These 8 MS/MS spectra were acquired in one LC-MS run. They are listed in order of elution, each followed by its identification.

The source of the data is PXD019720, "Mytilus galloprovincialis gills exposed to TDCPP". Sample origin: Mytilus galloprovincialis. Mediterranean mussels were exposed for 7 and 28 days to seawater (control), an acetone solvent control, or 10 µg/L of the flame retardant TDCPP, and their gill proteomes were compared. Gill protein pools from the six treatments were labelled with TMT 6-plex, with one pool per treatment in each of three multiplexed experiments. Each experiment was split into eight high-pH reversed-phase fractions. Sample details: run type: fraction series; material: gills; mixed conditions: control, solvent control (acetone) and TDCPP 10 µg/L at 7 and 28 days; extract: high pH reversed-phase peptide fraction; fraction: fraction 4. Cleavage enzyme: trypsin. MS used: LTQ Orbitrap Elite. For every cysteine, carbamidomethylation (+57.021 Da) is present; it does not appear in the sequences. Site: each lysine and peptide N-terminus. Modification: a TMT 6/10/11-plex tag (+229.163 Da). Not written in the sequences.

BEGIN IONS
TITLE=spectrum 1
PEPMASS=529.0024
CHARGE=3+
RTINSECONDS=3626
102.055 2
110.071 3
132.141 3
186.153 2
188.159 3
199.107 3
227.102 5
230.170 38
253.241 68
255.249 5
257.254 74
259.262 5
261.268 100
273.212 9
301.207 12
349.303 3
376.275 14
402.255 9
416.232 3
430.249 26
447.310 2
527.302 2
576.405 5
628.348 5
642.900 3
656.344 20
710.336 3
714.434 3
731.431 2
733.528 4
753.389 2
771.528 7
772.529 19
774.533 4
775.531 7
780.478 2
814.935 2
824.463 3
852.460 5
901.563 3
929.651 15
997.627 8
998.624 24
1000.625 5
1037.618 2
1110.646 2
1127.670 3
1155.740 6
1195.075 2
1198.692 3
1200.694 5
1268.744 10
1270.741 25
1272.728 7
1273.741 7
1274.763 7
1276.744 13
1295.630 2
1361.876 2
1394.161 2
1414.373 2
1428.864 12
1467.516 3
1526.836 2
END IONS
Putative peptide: AEPEPVKK [secure]
Modifications: only the fixed ones | Theoretical neutral mass: 1583.9855 Da | Explained intensity: 26% | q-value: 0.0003 | From protein: Endonuclease/exonuclease/phosphatase domain-containing protein (MGAL_10B017030, A0A8B6C964)
Explained peaks: immonium E = 102.055 | whole tag = 230.170 | a(1) = 273.212 | b(1) = 301.207 | y(1) = 376.275 | a(2) = 402.255 | b(2) = 430.249 | b(3) = 527.302 | a(4) = 628.348 | y(7)++ = 642.900 | b(4) = 656.344 | y(2) = 733.528 | b(5) = 753.389 | b(6) = 852.460 | y(4) = 929.651 | y(6) = 1155.740

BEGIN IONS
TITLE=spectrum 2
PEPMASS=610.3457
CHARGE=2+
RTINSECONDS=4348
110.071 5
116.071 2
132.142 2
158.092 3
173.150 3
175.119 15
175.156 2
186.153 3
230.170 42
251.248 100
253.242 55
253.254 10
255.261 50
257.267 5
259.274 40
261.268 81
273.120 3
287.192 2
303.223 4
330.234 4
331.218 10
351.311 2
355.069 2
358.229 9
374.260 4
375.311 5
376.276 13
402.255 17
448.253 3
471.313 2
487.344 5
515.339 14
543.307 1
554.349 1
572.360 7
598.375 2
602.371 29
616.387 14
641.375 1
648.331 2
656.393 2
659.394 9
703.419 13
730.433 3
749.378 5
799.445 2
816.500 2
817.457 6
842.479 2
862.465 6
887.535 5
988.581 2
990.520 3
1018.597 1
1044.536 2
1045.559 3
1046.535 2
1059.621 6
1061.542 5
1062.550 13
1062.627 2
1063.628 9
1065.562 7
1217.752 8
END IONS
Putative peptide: QLTSASLDR [probable]
Modifications: only the fixed ones | Theoretical neutral mass: 1218.6771 Da | Explained intensity: 17% | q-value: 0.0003 | From protein: Fused (MGAL_10B022898, A0A8B6E5F5)
Explained peaks: y(1)-NH3 = 158.092 | y(1) = 175.119 | whole tag = 230.170 | y(2)-NH3 = 273.120 | a(1) = 330.234 | b(1) = 358.229 | b(2) = 471.313 | b(3)-H2O = 554.349 | b(3) = 572.360 | b(4)-H2O = 641.375 | y(6) = 648.331 | b(4) = 659.394 | b(5) = 730.433 | y(7) = 749.378 | b(6)-H2O = 799.445 | b(6) = 817.457 | y(8) = 862.465

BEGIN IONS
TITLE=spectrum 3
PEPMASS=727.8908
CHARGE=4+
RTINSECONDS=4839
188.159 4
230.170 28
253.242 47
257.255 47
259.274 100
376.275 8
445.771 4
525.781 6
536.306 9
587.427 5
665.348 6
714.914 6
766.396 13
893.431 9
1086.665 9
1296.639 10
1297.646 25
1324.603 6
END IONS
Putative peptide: KVQTGNINDLSDDQRTECK [probable]
Modifications: only the fixed ones | Theoretical neutral mass: 2907.5329 Da | Explained intensity: 26% | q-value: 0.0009 | From protein: phenylalanine--tRNA ligase (MGAL_10B027960, A0A8B6EBF2)
Explained peaks: whole tag = 230.170 | y(1) = 376.275 | y(6)++ = 525.781 | y(2) = 536.306 | b(1) = 587.427 | y(3) = 665.348 | b(9)++ = 714.914 | y(4) = 766.396 | b(6) = 1086.665

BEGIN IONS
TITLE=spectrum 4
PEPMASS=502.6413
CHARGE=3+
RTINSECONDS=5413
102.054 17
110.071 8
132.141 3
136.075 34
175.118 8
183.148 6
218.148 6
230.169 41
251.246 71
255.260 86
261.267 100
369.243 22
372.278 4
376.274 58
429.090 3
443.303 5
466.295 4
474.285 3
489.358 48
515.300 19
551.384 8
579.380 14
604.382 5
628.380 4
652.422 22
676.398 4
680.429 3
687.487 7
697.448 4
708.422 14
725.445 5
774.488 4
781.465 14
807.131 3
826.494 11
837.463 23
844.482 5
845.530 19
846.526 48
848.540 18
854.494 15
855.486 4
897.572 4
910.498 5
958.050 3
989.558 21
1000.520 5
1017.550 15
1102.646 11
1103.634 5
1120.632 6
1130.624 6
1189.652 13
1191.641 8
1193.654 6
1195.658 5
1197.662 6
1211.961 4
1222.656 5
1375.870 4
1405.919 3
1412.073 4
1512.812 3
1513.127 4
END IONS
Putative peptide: RPIEEYIK [secure]
Modifications: only the fixed ones | Theoretical neutral mass: 1504.9019 Da | Explained intensity: 42% | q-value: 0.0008 | From protein: Dyskerin-like domain-containing protein (MGAL_10B092275A, A0A8B6CMR2)
Explained peaks: immonium E = 102.054 | immonium Y = 136.075 | whole tag = 230.169 | y(1) = 376.274 | b(2)-NH3 = 466.295 | y(2) = 489.358 | b(3)-NH3 = 579.380 | y(3) = 652.422 | a(4) = 697.448 | b(4)-NH3 = 708.422 | b(4) = 725.445 | y(4) = 781.465 | a(5) = 826.494 | b(5)-NH3 = 837.463 | b(5) = 854.494 | y(5) = 910.498 | a(6) = 989.558 | b(6)-NH3 = 1000.520 | b(6) = 1017.550 | y(7)-H2O = 1102.646 | y(7)-NH3 = 1103.634 | y(7) = 1120.632 | b(7) = 1130.624

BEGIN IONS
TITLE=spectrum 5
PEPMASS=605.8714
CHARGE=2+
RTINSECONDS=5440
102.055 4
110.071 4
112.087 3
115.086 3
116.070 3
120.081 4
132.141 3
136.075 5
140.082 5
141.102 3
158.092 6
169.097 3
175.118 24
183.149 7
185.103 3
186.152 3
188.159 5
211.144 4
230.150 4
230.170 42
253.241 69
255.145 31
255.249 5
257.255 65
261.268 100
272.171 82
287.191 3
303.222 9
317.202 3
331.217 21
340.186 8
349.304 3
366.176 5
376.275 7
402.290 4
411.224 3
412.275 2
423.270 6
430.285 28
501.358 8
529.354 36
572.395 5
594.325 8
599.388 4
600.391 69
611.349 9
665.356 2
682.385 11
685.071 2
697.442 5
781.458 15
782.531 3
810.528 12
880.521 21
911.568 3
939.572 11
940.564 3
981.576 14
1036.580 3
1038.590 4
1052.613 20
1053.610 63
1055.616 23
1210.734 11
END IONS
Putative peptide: TVVAPIEPR [secure]
Modifications: only the fixed ones | Theoretical neutral mass: 1209.7284 Da | Explained intensity: 53% | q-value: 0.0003 | From protein: Uncharacterized protein (MGAL_10B081404, A0A8B6EUJ0)
Explained peaks: immonium E = 102.055 | immonium R-NH3 = 112.087 | AP-CO internal = 141.102 | y(1)-NH3 = 158.092 | AP internal = 169.097 | y(1) = 175.118 | PI-CO internal = 183.149 | PI internal = 211.144 | whole tag = 230.170 | y(2)-NH3 = 255.145 | y(2) = 272.171 | a(1) = 303.222 | b(1) = 331.217 | PIE internal = 340.186 | a(2) = 402.290 | APIE internal = 411.224 | b(2)-H2O = 412.275 | b(2) = 430.285 | a(3) = 501.358 | b(3) = 529.354 | a(4) = 572.395 | y(5)-NH3 = 594.325 | b(4) = 600.391 | y(5) = 611.349 | y(6)-NH3 = 665.356 | y(6) = 682.385 | b(5) = 697.442 | y(7) = 781.458 | a(6) = 782.531 | b(6) = 810.528 | y(8) = 880.521 | b(7) = 939.572 | p = 1210.734

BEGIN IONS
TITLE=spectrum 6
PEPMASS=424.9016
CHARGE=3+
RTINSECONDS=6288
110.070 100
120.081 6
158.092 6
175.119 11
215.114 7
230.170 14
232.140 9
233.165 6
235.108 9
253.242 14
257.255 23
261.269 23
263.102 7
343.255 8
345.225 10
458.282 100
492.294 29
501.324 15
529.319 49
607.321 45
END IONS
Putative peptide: LDAHDFIGR [secure]
Modifications: only the fixed ones | Theoretical neutral mass: 1271.6825 Da | Explained intensity: 87% | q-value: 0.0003 | From protein: C2 domain-containing protein (MGAL_10B032472, A0A8B6EX76)
Explained peaks: immonium H = 110.070 | immonium F = 120.081 | y(1)-NH3 = 158.092 | y(1) = 175.119 | y(2)-NH3 = 215.114 | whole tag = 230.170 | y(2) = 232.140 | DF-CO internal = 235.108 | DF internal = 263.102 | b(1) = 343.255 | y(3) = 345.225 | b(2) = 458.282 | y(4) = 492.294 | a(3) = 501.324 | b(3) = 529.319 | y(5) = 607.321

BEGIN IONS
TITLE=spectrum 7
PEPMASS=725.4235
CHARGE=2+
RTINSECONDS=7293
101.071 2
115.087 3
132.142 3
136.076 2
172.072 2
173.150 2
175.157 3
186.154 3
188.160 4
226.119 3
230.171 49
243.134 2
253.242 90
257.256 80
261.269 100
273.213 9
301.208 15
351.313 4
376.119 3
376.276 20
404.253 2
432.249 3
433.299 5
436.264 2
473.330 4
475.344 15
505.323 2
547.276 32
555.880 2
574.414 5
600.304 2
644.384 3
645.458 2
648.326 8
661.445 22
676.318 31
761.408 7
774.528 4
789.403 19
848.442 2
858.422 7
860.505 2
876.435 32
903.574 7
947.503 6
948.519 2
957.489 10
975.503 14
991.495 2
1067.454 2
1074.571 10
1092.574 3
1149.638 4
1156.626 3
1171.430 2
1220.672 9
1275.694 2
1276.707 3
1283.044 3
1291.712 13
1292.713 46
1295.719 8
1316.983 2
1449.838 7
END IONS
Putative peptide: AMDEISVVK [secure]
Modifications: only the fixed ones | Theoretical neutral mass: 1448.8314 Da | Explained intensity: 45% | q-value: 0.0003 | From protein: UMP-CMP kinase (MGAL_10B055101, A0A8B6DMU9)
Explained peaks: whole tag = 230.171 | a(1) = 273.213 | b(1) = 301.208 | MDE internal = 376.119 | y(1) = 376.276 | a(2) = 404.253 | b(2) = 432.249 | y(2) = 475.344 | b(3) = 547.276 | y(3) = 574.414 | a(4) = 648.326 | y(4) = 661.445 | b(4) = 676.318 | a(5) = 761.408 | y(5) = 774.528 | b(5) = 789.403 | a(6) = 848.442 | b(6)-H2O = 858.422 | b(6) = 876.435 | y(6) = 903.574 | a(7) = 947.503 | b(7)-H2O = 957.489 | b(7) = 975.503 | b(8) = 1074.571 | y(8) = 1149.638 | p = 1449.838

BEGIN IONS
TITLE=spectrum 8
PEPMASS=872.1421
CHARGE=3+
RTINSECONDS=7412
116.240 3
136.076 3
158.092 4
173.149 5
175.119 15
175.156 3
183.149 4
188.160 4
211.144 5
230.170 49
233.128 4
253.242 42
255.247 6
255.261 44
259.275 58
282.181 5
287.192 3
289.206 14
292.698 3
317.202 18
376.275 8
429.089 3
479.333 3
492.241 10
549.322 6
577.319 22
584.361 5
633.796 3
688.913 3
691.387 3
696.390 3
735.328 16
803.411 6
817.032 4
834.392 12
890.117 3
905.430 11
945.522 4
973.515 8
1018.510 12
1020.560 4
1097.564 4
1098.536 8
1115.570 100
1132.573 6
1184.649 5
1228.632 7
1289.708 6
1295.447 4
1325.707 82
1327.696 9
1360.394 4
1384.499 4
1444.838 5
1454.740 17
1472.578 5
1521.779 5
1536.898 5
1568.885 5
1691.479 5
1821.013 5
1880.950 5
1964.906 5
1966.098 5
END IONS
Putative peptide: SPYPEKEPLPLAVGGESTER [secure]
Modifications: only the fixed ones | Theoretical neutral mass: 2613.4056 Da | Explained intensity: 60% | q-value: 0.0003 | From protein: Dynein heavy chain, axonemal (MGAL_10B040134, A0A8B6GK18)
Explained peaks: immonium Y = 136.076 | y(1)-NH3 = 158.092 | y(1) = 175.119 | PL-CO internal = 183.149 | PL internal = 211.144 | whole tag = 230.170 | PLA internal = 282.181 | a(1) = 289.206 | b(1) = 317.202 | y(4) = 492.241 | a(3) = 549.322 | b(3) = 577.319 | PEK internal = 584.361 | y(7) = 735.328 | b(5) = 803.411 | y(8) = 834.392 | y(9) = 905.430 | PYPEKE internal = 973.515 | y(10) = 1018.510 | y(11)-H2O = 1097.564 | y(11)-NH3 = 1098.536 | y(11) = 1115.570 | y(12) = 1228.632 | b(7) = 1289.708 | y(13) = 1325.707 | y(14) = 1454.740